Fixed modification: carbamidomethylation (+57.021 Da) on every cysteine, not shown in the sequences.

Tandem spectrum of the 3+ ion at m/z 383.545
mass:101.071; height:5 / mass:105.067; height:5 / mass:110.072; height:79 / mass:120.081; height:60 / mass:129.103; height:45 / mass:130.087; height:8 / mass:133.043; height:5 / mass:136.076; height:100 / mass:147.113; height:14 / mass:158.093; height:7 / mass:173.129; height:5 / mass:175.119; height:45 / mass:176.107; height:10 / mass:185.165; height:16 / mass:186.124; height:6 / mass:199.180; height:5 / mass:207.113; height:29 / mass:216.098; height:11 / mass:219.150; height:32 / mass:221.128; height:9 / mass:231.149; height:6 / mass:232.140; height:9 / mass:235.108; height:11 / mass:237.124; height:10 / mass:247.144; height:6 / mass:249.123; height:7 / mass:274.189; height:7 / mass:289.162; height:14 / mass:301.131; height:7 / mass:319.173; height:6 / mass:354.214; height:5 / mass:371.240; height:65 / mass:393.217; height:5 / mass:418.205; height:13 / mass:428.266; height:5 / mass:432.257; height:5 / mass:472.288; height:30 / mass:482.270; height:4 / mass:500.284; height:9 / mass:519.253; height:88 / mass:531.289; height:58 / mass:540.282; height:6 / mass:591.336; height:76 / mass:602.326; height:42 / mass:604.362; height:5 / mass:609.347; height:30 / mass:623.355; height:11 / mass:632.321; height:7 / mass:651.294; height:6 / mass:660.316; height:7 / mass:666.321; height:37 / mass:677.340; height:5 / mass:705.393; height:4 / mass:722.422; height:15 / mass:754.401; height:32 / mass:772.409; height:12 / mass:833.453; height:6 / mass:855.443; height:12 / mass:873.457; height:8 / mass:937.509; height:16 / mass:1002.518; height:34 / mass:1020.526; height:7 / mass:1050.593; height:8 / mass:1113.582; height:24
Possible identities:
#1 KFTYHTPVR, probability 0.99
Chemical formula: C54H81N15O13
Calculated monoisotopic mass: 1147.6138 Da
Backbone bonds with an ion: 8 of 8
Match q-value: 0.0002
Protein: Probable eukaryotic initiation factor 4A (Tb10.61.2130, Q388E8)
Residues: 258-266
Observed mass: 1147.613 Da
Peak labels: 175.119 [y1 +R], 274.189 [y2 +V], 371.240 [y3 +P], 186.124 [y3(2+)], 472.288 [y4 +T], 609.347 [y5 +H], 772.409 [y6 +Y], 873.457 [y7 +T], 1020.526 [y8 +F], 540.282 [b4], 677.340 [b5 +H], 158.093 [y1-17], 354.214 [y3-17], 591.336 [y5-18], 754.401 [y6-18], 855.443 [y7-18], 1002.518 [y8-18], 660.316 [b5-17], 221.128 [int. FT-28], 249.123 [int. FT], 301.131 [int. YH], 110.072 [H immonium], 120.081 [F immonium], 136.076 [Y immonium]

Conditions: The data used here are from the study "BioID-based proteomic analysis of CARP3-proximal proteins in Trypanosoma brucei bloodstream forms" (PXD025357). Sample from Trypanosoma brucei. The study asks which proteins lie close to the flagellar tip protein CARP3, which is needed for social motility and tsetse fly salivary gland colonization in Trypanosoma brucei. Sample details: material: cells; time: bloodstream form. Proteins were subjected to digestion with trypsin. MS instrument: Q Exactive. Where isotope peaks gave a fragment's charge, it was converted to its singly charged m/z.